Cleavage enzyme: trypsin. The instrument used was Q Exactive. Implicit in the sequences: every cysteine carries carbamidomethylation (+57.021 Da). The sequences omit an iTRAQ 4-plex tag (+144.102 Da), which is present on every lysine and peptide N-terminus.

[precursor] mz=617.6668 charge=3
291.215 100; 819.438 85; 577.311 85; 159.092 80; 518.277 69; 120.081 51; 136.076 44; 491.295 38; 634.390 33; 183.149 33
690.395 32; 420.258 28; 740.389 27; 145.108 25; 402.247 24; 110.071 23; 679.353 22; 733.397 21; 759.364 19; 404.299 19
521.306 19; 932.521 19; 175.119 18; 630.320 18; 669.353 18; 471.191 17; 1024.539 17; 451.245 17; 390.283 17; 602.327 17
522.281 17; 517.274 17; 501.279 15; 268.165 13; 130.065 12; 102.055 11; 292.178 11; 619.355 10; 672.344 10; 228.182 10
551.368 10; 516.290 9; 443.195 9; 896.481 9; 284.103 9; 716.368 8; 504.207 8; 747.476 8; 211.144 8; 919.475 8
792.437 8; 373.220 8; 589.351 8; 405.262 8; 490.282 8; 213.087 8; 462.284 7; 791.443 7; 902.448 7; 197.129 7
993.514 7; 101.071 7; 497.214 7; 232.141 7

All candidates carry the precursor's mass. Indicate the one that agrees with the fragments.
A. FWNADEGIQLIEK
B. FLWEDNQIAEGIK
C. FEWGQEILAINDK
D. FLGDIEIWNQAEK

Which one? D, FLGDIEIWNQAEK. Ion matches (b and y): 3 for A, 4 for B, 2 for C and 13 for D.

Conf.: 0.99
Identified fragments:
y1 291.215
y2 420.258
y3 491.295
y4 619.355
y5 733.397
y6 919.475
b1 292.178
b2 405.262
b3 462.284
b4 577.311
b5 690.395
b6 819.438
b7 932.521
y2-H2O 402.247
y4-NH3 602.327
y5-NH3 716.368
y6-NH3 902.448
a6 791.443
imm. Q 101.071
imm. E 102.055
imm. F 120.081
imm. W 159.092
tag ion 145.108